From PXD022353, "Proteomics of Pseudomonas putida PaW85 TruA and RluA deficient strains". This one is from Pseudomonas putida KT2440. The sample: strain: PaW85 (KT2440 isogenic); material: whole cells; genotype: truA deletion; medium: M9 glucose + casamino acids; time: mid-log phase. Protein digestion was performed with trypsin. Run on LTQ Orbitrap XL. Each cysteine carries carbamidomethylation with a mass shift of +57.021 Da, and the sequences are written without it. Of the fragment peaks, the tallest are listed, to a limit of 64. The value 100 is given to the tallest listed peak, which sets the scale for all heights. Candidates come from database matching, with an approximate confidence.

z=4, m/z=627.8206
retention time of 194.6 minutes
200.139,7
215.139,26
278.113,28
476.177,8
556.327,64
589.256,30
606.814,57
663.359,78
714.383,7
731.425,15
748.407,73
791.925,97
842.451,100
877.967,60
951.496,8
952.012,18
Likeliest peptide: ESYNLFATSGILFNHESPLRGR
Conf.: 45%
Also possible: ESYNIFATSGILFNHESPLRGR (prob. 45%)
Leucine and isoleucine cannot be told apart here.
Peak assignments for the first candidate: 606.814 y10(2+), 663.359 y11(2+), 748.407 y13(2+), 791.925 y14(2+), 842.451 y15(2+), 877.967 y16(2+), 476.177 b4-H2O, 589.256 b5-H2O, 278.113 internal YN